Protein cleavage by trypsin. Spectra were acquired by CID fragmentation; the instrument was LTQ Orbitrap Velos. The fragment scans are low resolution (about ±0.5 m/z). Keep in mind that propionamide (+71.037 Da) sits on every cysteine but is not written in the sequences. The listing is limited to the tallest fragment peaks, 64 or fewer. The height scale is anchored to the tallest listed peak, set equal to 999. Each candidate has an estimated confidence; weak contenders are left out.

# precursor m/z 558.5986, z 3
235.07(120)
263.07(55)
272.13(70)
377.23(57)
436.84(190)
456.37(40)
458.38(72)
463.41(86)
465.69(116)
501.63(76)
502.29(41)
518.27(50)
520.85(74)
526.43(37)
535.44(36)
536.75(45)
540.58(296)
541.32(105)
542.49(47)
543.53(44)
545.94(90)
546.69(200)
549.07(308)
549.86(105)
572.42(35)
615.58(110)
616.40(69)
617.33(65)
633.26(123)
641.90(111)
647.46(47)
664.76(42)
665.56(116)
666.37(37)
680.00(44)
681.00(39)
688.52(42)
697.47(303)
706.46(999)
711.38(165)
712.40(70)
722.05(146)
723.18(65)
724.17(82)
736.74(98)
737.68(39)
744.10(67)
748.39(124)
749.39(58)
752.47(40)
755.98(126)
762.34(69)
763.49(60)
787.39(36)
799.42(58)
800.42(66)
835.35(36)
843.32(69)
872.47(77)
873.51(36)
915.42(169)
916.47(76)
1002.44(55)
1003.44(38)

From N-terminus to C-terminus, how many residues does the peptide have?
Residues: 13.

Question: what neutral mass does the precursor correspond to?
It is 1672.774 Da, since (m/z − 1.00728) × 3 gives that value.

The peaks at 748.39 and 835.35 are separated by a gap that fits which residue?
A residue mass of 87.03, that of serine (S), matches the observed gap of 86.96.

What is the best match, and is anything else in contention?
1) YVEYHFSTEELTR (0.99)

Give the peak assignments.
518.27,y4
647.46,y5
748.39,y6
835.35,y7
641.90,y10(2+)
706.46,y11(2+)
755.98,y12(2+)
263.07,b2
697.47,y11-18(2+)
235.07,a2
749.39,y6+i

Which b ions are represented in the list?
b2.

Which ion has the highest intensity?
m/z 706.46, ion y11(2+), the last 11 residues (EYHFSTEELTR), charge 2+.